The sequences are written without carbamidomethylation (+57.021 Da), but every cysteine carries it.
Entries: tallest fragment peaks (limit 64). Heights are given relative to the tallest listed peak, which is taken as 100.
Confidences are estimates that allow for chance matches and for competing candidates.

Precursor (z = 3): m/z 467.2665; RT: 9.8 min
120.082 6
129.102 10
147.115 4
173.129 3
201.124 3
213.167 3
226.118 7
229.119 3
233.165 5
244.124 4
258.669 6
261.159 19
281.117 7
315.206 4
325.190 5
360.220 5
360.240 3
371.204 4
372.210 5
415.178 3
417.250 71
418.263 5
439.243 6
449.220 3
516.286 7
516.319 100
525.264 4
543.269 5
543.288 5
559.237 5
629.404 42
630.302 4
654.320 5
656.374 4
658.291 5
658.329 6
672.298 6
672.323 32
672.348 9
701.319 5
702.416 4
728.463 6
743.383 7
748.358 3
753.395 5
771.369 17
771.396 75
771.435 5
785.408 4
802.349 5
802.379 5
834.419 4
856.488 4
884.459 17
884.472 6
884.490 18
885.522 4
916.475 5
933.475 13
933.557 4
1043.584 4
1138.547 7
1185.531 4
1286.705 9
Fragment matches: 129.102 = y1-H2O, 147.115 = y1, 201.124 = a2, 229.119 = b2, 261.159 = y2, 315.206 = y6^2+, 417.250 = y4, 516.319 = y5, 525.264 = b5-H2O, 543.288 = b5, 629.404 = y6, 654.320 = b6-H2O, 672.323 = b6, 728.463 = y7, 753.395 = b7-H2O, 771.396 = b7, 856.488 = a8, 884.472 = b8, 1043.584 = y10, 1286.705 = y12
Proposed sequence: IDKGEEVIVGVNK (prob. 99%)
Modifications: none
Calculated monoisotopic mass: 1398.7718 Da
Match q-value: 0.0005
Protein match: methylmalonyl-CoA mutase (A0A0K0EKK3)
Residues: 470-482
Residues the ladder does not order: G4-E5, G10-V11

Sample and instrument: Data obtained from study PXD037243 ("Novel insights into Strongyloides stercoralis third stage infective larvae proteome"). The sample was sourced from Strongyloides stercoralis. Sample conditions: material: infective third-stage larvae (iL3); time: 3 days agar plate culture; extract: RapiGest SF in TEAB lysate, tryptic digest. Peptides were generated by digestion with trypsin. MS used: TripleTOF 5600.